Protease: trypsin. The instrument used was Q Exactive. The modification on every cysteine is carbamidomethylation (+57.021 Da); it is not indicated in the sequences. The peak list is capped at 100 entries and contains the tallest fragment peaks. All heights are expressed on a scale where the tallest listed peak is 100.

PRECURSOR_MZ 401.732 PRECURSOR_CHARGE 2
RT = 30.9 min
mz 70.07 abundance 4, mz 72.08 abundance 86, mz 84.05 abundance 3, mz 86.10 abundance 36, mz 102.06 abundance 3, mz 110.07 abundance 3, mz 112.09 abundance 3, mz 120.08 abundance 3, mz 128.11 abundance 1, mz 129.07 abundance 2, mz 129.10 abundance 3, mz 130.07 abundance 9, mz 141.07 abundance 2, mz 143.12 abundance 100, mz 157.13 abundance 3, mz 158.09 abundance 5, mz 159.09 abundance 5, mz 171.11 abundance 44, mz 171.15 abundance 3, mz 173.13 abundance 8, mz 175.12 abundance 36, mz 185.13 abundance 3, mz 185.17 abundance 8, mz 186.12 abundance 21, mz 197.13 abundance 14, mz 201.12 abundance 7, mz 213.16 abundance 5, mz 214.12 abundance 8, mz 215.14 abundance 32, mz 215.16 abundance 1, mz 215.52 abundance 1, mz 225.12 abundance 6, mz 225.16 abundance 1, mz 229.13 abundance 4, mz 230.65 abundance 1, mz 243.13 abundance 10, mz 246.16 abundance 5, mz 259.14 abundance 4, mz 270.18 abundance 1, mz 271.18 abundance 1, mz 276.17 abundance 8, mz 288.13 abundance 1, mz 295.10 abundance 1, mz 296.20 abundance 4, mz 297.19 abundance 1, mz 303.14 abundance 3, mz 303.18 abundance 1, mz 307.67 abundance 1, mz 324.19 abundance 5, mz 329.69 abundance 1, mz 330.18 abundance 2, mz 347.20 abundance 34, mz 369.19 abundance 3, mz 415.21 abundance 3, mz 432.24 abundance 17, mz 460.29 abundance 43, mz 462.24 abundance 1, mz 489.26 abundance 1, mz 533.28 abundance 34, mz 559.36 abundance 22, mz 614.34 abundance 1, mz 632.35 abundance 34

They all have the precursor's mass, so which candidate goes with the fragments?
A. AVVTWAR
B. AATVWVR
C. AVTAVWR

A.

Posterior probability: 0.99
Ions assigned: imm V = 72.08, imm R-NH3 = 112.09, a2 = 143.12, y1-NH3 = 158.09, imm W = 159.09, b2 = 171.11, internal VT-CO = 173.13, y1 = 175.12, internal VT = 201.12, y2-NH3 = 229.13, y2 = 246.16, internal TW = 288.13, y5-H2O^2 = 307.67, y3-NH3 = 415.21, y3 = 432.24, y4 = 533.28, y5-H2O = 614.34, y5 = 632.35